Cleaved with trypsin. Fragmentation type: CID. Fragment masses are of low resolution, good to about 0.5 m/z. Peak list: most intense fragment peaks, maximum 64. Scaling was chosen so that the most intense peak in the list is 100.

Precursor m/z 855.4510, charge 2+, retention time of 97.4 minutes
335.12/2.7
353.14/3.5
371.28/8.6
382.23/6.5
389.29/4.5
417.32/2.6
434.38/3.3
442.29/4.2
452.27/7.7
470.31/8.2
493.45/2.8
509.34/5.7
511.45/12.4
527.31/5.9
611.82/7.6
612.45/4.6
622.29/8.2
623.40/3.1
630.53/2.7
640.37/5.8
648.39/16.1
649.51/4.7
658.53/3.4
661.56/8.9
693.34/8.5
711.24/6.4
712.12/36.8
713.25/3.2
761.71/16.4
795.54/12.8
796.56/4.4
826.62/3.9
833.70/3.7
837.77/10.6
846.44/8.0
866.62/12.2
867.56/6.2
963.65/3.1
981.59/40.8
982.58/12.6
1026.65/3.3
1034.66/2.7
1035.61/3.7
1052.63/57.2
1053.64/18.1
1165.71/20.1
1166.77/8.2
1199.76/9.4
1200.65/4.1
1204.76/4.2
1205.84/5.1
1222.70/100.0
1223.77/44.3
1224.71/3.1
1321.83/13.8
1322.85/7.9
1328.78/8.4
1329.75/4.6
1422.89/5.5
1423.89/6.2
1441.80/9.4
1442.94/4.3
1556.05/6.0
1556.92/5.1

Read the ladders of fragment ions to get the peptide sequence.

The precursor sits at m/z 855.4510 with charge 2+, so the neutral mass is 1708.887 Da.

y series read C-terminus first; origin at water plus a proton (19.018):
y ion 382.23: +363.21 = residues left unassigned
y ion 511.45: +129.22 = E
y ion 648.39: +136.94 = H
y ion 795.54: +147.15 = F
y ion 866.62: +71.08 = A
y ion 981.59: +114.97 = D
y ion 1052.63: +71.04 = A
y ion 1165.71: +113.08 = L/I
y ion 1222.70: +56.99 = G
y ion 1321.83: +99.13 = V
y ion 1422.89: +101.06 = T
Remaining mass between the last y ion and MH+: 287.00 = a gap (could be M + R, or T + W, in either order)

b ions read from the N-terminal end; the starting point is a proton (1.007):
b ion 389.29: +388.28 = residues left unassigned
b ion 658.53: +269.24 = a gap (could be L/I + R, in either order)
b ion 1199.76: +541.23 = residues left unassigned
b ion 1328.78: +129.02 = E
b ion 1441.80: +113.02 = L/I
The whole peptide (MH+ - H2O) lies 250.08 above the last b ion, matching a gap (could be H + L/I, or S + Y, in either order)

These steps get as far as (287.00 Da)TVGLADAFHEL(250.08 Da), leaving the gaps open. Leu and Ile weigh the same, so both are written L.

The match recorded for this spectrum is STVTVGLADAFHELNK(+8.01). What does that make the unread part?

STV weighs 287.148, for the gap of 287.00.
NK(+8.01) weighs 250.152, for the gap of 250.08.
Calculated mass 1708.888 Da; observed 1708.887 Da.

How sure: 99%
Ion assignments: y3 382.23, y4 511.45, y5 648.39, y6 795.54, y7 866.62, y8 981.59, y9 1052.63, y10 1165.71, y11 1222.70, y11(2+) 611.82, y12 1321.83, y12(2+) 661.56, y13 1422.89, y13(2+) 712.12, y14(2+) 761.71, b4 389.29, b7 658.53, b12 1199.76, b13 1328.78, b14 1441.80, y4-18 493.45, y8-18 963.65, y9-17 1035.61, y11-18 1204.76, b4-18 371.28, b5-18 470.31, b6-18 527.31, b7-18 640.37, b9-18 826.62, b14-18 1423.89, precursor-18(2+) 846.44, y5 M+1 649.51, y6 M+1 796.56, y7 M+1 867.56, y8 M+1 982.58, y9 M+1 1053.64, y10 M+1 1166.77, b12 M+1 1200.65, y11 M+1 1223.77, y12 M+1 1322.85, b13 M+1 1329.75, b14 M+1 1442.94